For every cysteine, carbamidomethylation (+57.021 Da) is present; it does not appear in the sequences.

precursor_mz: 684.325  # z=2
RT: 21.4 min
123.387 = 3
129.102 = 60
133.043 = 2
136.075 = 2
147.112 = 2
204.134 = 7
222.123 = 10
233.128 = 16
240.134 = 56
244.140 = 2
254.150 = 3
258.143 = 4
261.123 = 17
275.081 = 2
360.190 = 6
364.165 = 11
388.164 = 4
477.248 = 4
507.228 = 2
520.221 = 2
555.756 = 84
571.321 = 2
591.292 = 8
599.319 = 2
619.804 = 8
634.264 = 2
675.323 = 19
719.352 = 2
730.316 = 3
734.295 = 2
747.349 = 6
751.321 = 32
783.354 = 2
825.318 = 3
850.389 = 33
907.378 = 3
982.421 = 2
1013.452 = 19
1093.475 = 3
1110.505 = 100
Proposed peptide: EKPYVCNLCGK 95%; alternatively EKPYVCNICGK 5%
Bonds covered: 10 of 10; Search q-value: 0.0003; Order taken from the database: none
Annotation, assuming the first:
123.387 = 3 ?
129.102 = 60 y1-H2O
133.043 = 2 immonium C(cam)
136.075 = 2 immonium Y
147.112 = 2 y1
204.134 = 7 y2
222.123 = 10 ?
233.128 = 16 internal PY-CO
240.134 = 56 b2-H2O
244.140 = 2 ?
254.150 = 3 ?
258.143 = 4 b2
261.123 = 17 internal PY
275.081 = 2 internal CN
360.190 = 6 internal PYV
364.165 = 11 y3
388.164 = 4 internal CNL
477.248 = 4 y4
507.228 = 2 y8^2+
520.221 = 2 internal PYVC
555.756 = 84 y9^2+
571.321 = 2 ?
591.292 = 8 y5
599.319 = 2 b5-H2O
619.804 = 8 y10^2+
634.264 = 2 internal PYVCN
675.323 = 19 p-H2O^2+
719.352 = 2 ?
730.316 = 3 ?
734.295 = 2 y6-NH3
747.349 = 6 internal PYVCNL
751.321 = 32 y6
783.354 = 2 ?
825.318 = 3 ?
850.389 = 33 y7
907.378 = 3 ?
982.421 = 2 ?
1013.452 = 19 y8
1093.475 = 3 y9-NH3
1110.505 = 100 y9

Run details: Sample details: run type: standard; material: synthetic tryptic peptide pool. Instrument: Orbitrap Fusion ETD, HCD. Source: synthetic peptides.